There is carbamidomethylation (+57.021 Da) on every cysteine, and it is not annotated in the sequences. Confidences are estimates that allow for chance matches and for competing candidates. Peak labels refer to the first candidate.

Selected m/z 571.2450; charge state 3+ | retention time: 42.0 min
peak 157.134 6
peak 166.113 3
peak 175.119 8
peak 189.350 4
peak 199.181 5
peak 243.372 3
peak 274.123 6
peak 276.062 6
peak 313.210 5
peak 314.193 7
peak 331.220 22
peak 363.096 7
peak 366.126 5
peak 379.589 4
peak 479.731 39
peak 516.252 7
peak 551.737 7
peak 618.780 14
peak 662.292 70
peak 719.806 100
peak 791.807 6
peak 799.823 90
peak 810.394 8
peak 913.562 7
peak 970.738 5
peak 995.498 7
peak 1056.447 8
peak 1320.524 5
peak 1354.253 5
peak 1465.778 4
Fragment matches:
| m/z | ion |
|---|---|
| 166.113 | y2²⁺ |
| 175.119 | y1 |
| 274.123 | b2 |
| 313.210 | y2-H2O |
| 314.193 | y2-NH3 |
| 331.220 | y2 |
| 363.096 | internal CDS |
| 366.126 | internal DSY |
| 479.731 | y7²⁺ |
| 516.252 | y4-NH3 |
| 618.780 | y9²⁺ |
| 662.292 | y10²⁺ |
| 719.806 | y11²⁺ |
| 799.823 | y12²⁺ |
| 810.394 | y6-NH3 |
| 1056.447 | y8-NH3 |
Interpretation: LCDSYDMFFSDRR (near certain, 99%)
Mods: only the fixed ones | Elemental formula: C73H106N20O24S2 | Monoisotopic mass: 1710.7130 Da | Precursor mass error: +0.1 ppm | Bonds covered: 7 of 12

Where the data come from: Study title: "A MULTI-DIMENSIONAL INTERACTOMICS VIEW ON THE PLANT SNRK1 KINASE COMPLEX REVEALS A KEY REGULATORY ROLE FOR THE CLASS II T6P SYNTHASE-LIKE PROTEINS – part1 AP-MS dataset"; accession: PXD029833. Source species: Arabidopsis thaliana. The digestion used trypsin.